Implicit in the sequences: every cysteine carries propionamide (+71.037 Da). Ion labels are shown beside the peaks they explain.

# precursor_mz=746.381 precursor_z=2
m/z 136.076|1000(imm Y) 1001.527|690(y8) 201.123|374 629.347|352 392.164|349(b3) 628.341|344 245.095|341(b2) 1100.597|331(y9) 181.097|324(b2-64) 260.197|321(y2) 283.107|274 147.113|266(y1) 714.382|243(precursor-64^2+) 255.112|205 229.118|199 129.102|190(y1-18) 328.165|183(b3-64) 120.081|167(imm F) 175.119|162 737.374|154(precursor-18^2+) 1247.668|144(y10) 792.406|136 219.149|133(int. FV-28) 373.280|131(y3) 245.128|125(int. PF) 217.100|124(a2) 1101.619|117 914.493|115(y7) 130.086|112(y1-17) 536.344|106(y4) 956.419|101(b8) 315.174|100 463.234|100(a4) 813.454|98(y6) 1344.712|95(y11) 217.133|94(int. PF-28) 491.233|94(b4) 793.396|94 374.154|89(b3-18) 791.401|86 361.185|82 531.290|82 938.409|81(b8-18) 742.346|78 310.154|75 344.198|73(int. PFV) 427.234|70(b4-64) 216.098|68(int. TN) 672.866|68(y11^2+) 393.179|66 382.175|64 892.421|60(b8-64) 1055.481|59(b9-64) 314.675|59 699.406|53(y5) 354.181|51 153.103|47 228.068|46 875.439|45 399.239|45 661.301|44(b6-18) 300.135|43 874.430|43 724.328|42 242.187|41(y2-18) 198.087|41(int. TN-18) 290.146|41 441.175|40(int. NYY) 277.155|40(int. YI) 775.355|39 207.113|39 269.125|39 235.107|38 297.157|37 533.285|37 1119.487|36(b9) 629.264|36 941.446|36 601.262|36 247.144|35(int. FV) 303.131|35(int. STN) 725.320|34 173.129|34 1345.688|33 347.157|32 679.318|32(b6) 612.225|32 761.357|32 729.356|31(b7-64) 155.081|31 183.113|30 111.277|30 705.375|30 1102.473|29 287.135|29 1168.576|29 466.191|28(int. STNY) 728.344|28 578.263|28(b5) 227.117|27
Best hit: M[+15.9949]PFVSTNYYILK
Reliability: 99%
Runners-up: none
Modifications: oxidation on M1; Calculated monoisotopic mass: 1490.7479 Da; Explained intensity: 63%; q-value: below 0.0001; Protein match: Aminomethyltransferase, mitochondrial (AMT, P25285); Protein positions: 386-397; Organism: Bos taurus; Neutral mass: 1490.747 Da

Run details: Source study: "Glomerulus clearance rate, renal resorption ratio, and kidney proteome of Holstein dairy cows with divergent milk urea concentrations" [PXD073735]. Derived from Bos taurus. The proteins had been digested by trypsin. Spectrometer: Q Exactive HF.